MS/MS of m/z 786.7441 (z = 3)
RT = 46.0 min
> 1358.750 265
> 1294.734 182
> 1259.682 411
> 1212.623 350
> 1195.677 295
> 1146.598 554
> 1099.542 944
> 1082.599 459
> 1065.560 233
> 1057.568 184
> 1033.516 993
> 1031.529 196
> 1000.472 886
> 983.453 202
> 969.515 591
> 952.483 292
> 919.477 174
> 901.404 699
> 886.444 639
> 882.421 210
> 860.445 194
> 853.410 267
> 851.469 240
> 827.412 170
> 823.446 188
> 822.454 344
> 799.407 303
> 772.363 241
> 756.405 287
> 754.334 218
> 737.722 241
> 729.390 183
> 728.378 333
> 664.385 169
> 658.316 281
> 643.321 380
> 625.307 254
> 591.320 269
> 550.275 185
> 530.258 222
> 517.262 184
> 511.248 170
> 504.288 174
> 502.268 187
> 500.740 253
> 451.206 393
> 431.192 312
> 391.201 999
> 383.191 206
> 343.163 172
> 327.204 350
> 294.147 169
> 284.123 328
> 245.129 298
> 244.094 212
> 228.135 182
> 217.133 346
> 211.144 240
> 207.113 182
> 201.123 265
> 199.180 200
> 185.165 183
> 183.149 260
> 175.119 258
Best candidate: PFADVQNEVVILFSAHSLPM(ox)K
Assignment confidence: 55%
Not ruled out: FPADVQNEVVILFSAHSLPM(ox)K, probability 20%; none of these, probability 25%
Explained peaks (first sequence): [(294.15, "y(2)"), (391.20, "y(3)"), (504.29, "y(4)"), (591.32, "y(5)"), (728.38, "y(6)"), (799.41, "y(7)"), (886.44, "y(8)"), (1033.52, "y(9)"), (517.26, "y(9) 2+"), (1146.60, "y(10)"), (1259.68, "y(11)"), (1358.75, "y(12)"), (245.13, "b(2)"), (431.19, "b(4)"), (530.26, "b(5)"), (658.32, "b(6)"), (772.36, "b(7)"), (901.40, "b(8)"), (1000.47, "b(9)"), (1099.54, "b(10)"), (1212.62, "b(11)"), (327.20, "y(3)-CH4SO"), (969.52, "y(9)-CH4SO"), (1082.60, "y(10)-CH4SO"), (1195.68, "y(11)-CH4SO"), (983.45, "b(9)-NH3"), (217.13, "a(2)"), (502.27, "a(5)"), (183.15, "int. LP-CO"), (201.12, "int. SL"), (211.14, "int. LP"), (228.14, "int. VQ"), (244.09, "int. NE"), (343.16, "int. DVQ")]

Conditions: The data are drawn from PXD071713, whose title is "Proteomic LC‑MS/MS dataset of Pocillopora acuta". Species: Pocillopora acuta. Recorded for this sample: material: whole larvae (pool of 10); time: stage 4 settler. Cleaved with trypsin. Instrument and fragmentation method: Q Exactive HF, HCD.